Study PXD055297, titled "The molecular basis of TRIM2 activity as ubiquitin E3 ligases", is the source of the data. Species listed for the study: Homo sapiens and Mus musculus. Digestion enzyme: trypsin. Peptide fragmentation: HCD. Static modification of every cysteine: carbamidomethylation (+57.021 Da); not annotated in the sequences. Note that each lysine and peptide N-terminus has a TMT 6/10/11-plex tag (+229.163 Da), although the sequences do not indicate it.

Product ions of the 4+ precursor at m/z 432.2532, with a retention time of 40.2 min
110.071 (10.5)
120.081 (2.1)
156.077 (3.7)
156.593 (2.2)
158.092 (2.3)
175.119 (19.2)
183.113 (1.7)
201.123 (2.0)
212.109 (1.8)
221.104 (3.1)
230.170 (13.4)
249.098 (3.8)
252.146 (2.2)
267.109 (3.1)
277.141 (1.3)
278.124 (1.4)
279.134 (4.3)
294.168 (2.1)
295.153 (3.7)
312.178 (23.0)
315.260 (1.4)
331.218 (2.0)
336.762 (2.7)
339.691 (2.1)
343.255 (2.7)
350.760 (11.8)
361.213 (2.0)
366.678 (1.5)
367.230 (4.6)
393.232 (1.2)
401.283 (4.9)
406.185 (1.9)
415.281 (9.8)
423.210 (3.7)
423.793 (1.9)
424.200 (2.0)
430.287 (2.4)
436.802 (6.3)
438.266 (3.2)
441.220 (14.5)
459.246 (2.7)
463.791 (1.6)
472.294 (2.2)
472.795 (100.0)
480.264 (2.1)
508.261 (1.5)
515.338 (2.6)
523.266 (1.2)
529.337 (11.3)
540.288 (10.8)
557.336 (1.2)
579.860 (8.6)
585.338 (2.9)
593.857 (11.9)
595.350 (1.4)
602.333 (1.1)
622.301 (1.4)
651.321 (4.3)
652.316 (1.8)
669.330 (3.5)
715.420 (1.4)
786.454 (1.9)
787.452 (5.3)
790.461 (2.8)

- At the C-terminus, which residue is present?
  It is arginine (R).

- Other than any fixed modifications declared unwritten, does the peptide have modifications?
  No, none to report.

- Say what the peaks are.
  175.119: y1, 312.178: y2, 156.593: y2(2+), 441.220: y3, 540.288: y4, 669.330: y5, 343.255: b1, 350.760: b2(2+), 415.281: b3(2+), 472.795: b4(2+), 529.337: b5(2+), 593.857: b6(2+), 158.092: y1-17, 294.168: y2-18, 295.153: y2-17, 423.210: y3-18, 212.109: y3-18(2+), 523.266: y4-17, 651.321: y5-18, 463.791: b4-18(2+), 585.338: b6-17(2+), 315.260: a1, 249.098: int EH-18, 267.109: int EH, 602.333: int KED, 715.420: int KEDL, 110.071: imm. H, 230.170: whole tag

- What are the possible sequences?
  LKEDLEVEHR - 99%

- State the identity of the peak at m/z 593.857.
  At m/z 593.857 the ion is b6(2+), which denotes the first 6 residues (LKEDLE), charge 2+.